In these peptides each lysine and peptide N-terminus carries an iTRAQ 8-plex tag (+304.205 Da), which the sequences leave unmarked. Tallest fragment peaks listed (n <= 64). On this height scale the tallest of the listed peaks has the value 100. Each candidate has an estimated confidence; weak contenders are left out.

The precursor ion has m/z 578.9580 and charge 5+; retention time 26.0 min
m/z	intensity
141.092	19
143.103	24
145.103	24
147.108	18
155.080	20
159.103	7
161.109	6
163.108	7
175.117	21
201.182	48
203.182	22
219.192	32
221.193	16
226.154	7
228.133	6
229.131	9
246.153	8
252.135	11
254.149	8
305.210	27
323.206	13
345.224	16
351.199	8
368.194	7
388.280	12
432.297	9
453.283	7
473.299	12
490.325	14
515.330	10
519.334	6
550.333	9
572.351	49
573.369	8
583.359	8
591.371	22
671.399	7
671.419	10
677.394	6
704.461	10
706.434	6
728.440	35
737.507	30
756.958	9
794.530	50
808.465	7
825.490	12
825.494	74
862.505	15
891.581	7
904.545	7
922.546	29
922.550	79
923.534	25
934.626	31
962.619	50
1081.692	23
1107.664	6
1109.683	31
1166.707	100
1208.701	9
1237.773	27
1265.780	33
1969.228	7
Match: KGPAFGVITGKPPGVGGIVAR - 0.99
Precursor mass error: -5.1 ppm; Bond coverage: 18 of 20; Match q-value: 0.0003; From protein: Glutamate dehydrogenase (TEU_05665, A0A097QTR2); Location: 167-187; Species: Thermococcus eurythermalis; Order not shown by the fragments: G10-K11, G17-I18
Annotation:
141.092	19	unknown
143.103	24	unknown
145.103	24	unknown
147.108	18	unknown
155.080	20	int(GP)
159.103	7	unknown
161.109	6	unknown
163.108	7	unknown
175.117	21	y1
201.182	48	unknown
203.182	22	unknown
219.192	32	unknown
221.193	16	unknown
226.154	7	unknown
228.133	6	int(GGI)
229.131	9	y2-NH3
246.153	8	y2
252.135	11	int(PPG)
254.149	8	int(PGV)
305.210	27	intact tag
323.206	13	unknown
345.224	16	y3
351.199	8	int(PPGV)
368.194	7	int(PGVGG)
388.280	12	unknown
432.297	9	unknown
453.283	7	unknown
473.299	12	b4-NH3++
490.325	14	int(GK)
515.330	10	y5
519.334	6	unknown
550.333	9	unknown
572.351	49	y6
573.369	8	unknown
583.359	8	unknown
591.371	22	int(TGK)
671.399	7	unknown
671.419	10	y7
677.394	6	unknown
704.461	10	int(ITGK)
706.434	6	y12++
728.440	35	y8
737.507	30	b1
756.958	9	y13++
794.530	50	b2
808.465	7	y9-NH3
825.490	12	unknown
825.494	74	y9
862.505	15	unknown
891.581	7	b3
904.545	7	unknown
922.546	29	y10
922.550	79	unknown
923.534	25	unknown
934.626	31	a4
962.619	50	b4
1081.692	23	a5
1107.664	6	unknown
1109.683	31	b5
1166.707	100	b6
1208.701	9	b17-NH3++
1237.773	27	unknown
1265.780	33	b7
1969.228	7	b11

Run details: The sample material stems from Thermococcus eurythermalis. Proteolytic enzyme: trypsin. Mass spectrometer used: TripleTOF 5600.